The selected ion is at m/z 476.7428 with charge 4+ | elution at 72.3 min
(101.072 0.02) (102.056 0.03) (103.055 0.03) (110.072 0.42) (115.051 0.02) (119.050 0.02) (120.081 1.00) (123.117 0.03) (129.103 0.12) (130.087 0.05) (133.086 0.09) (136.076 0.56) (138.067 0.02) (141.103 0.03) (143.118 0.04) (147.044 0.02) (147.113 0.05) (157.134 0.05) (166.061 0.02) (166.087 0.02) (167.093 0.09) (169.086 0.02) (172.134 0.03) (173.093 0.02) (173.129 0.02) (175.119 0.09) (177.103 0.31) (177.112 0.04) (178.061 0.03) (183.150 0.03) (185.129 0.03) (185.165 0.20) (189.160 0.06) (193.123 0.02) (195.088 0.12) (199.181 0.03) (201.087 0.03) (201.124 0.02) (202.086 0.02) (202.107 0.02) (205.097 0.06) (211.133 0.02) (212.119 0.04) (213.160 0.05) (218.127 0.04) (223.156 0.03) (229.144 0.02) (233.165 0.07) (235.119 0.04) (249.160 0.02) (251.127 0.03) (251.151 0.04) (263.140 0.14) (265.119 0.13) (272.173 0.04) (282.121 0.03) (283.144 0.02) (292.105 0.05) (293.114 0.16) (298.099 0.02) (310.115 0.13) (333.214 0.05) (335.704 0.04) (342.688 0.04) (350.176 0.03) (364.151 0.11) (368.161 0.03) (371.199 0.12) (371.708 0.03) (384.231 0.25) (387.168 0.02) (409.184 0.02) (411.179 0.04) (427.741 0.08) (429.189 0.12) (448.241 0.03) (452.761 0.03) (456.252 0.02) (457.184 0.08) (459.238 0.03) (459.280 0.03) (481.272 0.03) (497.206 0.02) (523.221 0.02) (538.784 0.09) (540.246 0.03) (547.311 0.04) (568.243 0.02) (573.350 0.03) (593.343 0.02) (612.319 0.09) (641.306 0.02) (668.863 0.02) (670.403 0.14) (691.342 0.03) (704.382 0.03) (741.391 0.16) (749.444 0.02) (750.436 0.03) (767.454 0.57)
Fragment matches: 175.119 (y1), 573.350 (y4), 670.403 (y5), 335.704 (y5^2+), 767.454 (y6), 384.231 (y6^2+), 452.761 (y7^2+), 481.272 (y8^2+), 538.784 (y9^2+), 612.319 (y10^2+), 668.863 (y11^2+), 704.382 (y12^2+), 205.097 (b2), 368.161 (b3), 497.206 (b4), 568.243 (b5), 750.436 (y6-NH3), 177.103 (a2), 540.246 (a5), 157.134 (internal AL-CO), 167.093 (internal GH-CO), 173.093 (internal EA-CO), 185.129 (internal AL), 195.088 (internal GH), 201.087 (internal EA), 235.119 (internal HP), 265.119 (internal YE-CO), 293.114 (internal YE), 310.115 (internal DGH), 364.151 (internal YEA), 457.184 (internal FDGH), 593.343 (internal PPGK[GG]V), 102.056 (Imm-E), 110.072 (Imm-H), 120.081 (Imm-F), 136.076 (Imm-Y)
Candidate sequences:
#1 GFYEALFDGHPPGK[GG]VR - 0.99
Mods: a diglycine remnant of ubiquitin on K14
Theoretical neutral mass: 1902.9377 Da
Precursor mass error: +2.3 ppm
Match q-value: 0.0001
Protein's organism: Homo sapiens
Order not shown by the fragments: G1-F2, G13-V15

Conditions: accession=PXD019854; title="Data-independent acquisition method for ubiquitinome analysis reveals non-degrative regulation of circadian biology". The origin of the sample is Homo sapiens. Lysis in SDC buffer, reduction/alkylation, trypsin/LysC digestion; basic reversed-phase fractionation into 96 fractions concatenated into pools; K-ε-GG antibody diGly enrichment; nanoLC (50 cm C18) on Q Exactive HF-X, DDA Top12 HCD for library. Experimental condition: strain: U2OS; material: cells; treatment: MG132 (proteasome inhibitor); dose: 10 µM; time: 4 h; medium: DMEM with 10% fetal bovine serum; extract: diGly (K-ε-GG) antibody enrichment; fraction: pool P1. The proteins had been digested by trypsin. The peptide ions were fragmented by HCD.